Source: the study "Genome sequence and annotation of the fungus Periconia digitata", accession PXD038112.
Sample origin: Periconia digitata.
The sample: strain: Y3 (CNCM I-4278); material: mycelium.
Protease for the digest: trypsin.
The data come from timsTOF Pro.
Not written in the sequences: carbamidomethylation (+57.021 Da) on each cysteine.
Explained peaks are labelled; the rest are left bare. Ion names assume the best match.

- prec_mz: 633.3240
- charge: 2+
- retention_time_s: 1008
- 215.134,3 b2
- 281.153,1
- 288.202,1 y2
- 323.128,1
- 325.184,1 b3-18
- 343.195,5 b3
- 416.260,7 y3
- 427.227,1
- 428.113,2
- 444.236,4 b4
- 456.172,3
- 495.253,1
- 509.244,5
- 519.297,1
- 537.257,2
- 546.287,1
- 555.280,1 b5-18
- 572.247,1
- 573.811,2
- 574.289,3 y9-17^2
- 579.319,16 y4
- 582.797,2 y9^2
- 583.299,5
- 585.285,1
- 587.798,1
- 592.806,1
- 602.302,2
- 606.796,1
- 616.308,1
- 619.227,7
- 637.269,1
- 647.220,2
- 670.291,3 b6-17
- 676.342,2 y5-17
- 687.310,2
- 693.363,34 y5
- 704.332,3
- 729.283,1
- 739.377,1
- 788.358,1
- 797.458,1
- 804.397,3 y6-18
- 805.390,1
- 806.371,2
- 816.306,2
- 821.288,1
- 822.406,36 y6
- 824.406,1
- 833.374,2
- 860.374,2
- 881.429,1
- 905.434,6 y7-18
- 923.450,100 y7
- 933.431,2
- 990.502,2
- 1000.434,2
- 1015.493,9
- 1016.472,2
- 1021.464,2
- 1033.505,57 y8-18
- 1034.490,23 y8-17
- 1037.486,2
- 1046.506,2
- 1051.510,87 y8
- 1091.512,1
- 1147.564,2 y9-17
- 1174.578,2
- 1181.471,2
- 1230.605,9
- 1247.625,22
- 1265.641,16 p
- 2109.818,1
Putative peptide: TLQTENYQLR
Assignment confidence: very high
Elemental formula: C54H88N16O19
Precursor error: -6.1 ppm
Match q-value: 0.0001
Taxon: Periconia digitata
Observed mass: 1264.633 Da
Order taken from the database: L9-R10